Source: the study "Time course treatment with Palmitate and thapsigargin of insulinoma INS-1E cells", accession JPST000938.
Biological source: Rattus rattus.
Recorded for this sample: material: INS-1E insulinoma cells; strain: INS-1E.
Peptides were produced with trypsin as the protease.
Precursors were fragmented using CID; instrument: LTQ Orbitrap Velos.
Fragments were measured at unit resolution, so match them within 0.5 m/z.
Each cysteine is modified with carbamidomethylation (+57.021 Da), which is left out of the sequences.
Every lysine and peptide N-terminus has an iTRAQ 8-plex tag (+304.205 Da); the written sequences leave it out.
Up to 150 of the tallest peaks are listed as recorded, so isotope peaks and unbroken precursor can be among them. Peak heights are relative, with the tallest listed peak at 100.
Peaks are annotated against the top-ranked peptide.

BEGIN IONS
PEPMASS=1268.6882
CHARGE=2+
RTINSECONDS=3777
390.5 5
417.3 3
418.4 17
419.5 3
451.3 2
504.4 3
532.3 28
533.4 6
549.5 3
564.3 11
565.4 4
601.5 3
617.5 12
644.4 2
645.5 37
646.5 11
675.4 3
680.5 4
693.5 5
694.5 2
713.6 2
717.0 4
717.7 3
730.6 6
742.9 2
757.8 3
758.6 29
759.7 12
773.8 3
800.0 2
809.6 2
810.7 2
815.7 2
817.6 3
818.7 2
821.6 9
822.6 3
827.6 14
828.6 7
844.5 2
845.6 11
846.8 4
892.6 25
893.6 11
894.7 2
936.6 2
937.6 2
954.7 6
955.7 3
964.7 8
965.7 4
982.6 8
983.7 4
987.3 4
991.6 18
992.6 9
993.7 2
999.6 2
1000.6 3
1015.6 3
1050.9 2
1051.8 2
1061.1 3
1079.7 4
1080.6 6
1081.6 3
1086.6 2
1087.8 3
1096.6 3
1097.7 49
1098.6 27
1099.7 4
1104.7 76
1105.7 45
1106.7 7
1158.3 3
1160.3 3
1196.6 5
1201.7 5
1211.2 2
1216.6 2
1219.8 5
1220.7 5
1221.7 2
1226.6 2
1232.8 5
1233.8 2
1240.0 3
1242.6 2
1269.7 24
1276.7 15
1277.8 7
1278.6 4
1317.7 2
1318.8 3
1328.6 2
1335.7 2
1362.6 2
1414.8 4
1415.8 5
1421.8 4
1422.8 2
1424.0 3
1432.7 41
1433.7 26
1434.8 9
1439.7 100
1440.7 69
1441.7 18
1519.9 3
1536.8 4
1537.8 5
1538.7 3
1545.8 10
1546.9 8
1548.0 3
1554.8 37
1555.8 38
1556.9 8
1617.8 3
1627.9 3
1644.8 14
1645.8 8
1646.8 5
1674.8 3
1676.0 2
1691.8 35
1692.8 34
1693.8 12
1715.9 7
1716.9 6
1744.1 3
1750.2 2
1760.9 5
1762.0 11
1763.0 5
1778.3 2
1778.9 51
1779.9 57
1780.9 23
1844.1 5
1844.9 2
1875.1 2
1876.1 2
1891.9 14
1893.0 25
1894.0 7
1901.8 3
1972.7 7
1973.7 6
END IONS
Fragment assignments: 418.4 = b1, 419.5 = b1 M+1, 451.3 = y3, 504.4 = a2, 532.3 = b2, 533.4 = b2 M+1, 564.3 = y4, 565.4 = y4 M+1, 617.5 = a3, 645.5 = b3, 646.5 = b3 M+1, 675.4 = y5-H2O, 693.5 = y5, 694.5 = y5 M+1, 730.6 = a4, 758.6 = b4, 759.7 = b4 M+1, 817.6 = a5, 821.6 = y6, 822.6 = y6 M+1, 827.6 = b5-H2O, 845.6 = b5, 892.6 = y7, 893.6 = y7 M+1, 954.7 = a6, 982.6 = b6, 983.7 = b6 M+1, 991.6 = y8, 992.6 = y8 M+1, 1079.7 = b7-H2O, 1080.6 = b7-NH3, 1081.6 = b7-NH3 M+1, 1086.6 = y9-H2O, 1097.7 = b7, 1098.6 = b7 M+1, 1104.7 = y9, 1105.7 = y9 M+1, 1201.7 = y10-H2O, 1219.8 = y10, 1220.7 = y10 M+1, 1232.8 = a8, 1242.6 = b8-H2O, 1276.7 = y11, 1277.8 = y11 M+1, 1317.7 = b9, 1414.8 = b10-H2O, 1415.8 = b10-NH3, 1421.8 = y12-H2O, 1432.7 = b10, 1433.7 = b10 M+1, 1439.7 = y12, 1440.7 = y12 M+1, 1536.8 = y13-H2O, 1537.8 = y13-NH3, 1538.7 = y13-NH3 M+1, 1545.8 = b11, 1546.9 = b11 M+1, 1554.8 = y13, 1555.8 = y13 M+1, 1627.9 = b12-NH3, 1644.8 = b12, 1645.8 = b12 M+1, 1691.8 = y14, 1692.8 = y14 M+1, 1715.9 = b13, 1716.9 = b13 M+1, 1760.9 = y15-H2O, 1762.0 = y15-NH3, 1763.0 = y15-NH3 M+1, 1778.9 = y15, 1779.9 = y15 M+1, 1844.1 = b14, 1844.9 = b14 M+1, 1891.9 = y16
Candidate peptides:
  INLLSHDYGDIVAQELLYR	high
PTMs: only the fixed ones
Share of listed intensity explained: 78%
Backbone bonds with an ion: 16 of 18
Order taken from the database: L17-R19